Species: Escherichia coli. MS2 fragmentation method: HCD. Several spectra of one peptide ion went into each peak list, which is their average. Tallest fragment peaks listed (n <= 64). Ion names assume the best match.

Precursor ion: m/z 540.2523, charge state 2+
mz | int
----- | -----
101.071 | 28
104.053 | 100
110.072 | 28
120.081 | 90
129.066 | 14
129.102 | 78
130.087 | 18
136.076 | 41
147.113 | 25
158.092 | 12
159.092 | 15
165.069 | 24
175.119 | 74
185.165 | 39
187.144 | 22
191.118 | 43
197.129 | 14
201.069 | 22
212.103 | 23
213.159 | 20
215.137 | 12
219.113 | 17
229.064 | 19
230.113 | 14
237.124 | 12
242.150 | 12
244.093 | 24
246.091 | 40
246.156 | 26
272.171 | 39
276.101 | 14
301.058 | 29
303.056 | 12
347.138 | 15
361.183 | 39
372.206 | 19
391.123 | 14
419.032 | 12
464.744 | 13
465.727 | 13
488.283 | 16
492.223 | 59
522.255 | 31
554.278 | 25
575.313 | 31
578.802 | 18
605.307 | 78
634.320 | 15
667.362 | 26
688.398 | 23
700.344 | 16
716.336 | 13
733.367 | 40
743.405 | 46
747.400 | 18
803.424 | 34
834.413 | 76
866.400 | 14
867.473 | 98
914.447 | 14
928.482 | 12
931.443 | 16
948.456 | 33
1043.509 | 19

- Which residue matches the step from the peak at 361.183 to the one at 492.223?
  Taking the difference yields 131.040, in agreement with methionine (M), residue mass 131.040.

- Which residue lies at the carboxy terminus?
  Arginine, R.

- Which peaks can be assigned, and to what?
  y1 175.119; y3 361.183; y4 492.223; y5 605.307; y6 733.367; y7 834.413; y8 948.456; b2 246.091; b3 347.138; y1-NH3 158.092; y6-NH3 716.336; y8-H2O(2+) 465.727; b2-NH3 229.064; imm(Q) 101.071; imm(M) 104.053

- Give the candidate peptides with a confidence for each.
  1. MNTQLMGER (high)

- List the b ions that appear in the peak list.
  b2 and b3.

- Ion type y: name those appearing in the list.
  y1, y3, y4, y5, y6, y7 and y8.

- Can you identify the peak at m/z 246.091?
  The signal at m/z 246.091 is annotated b2: the first 2 residues (MN), charge 1+.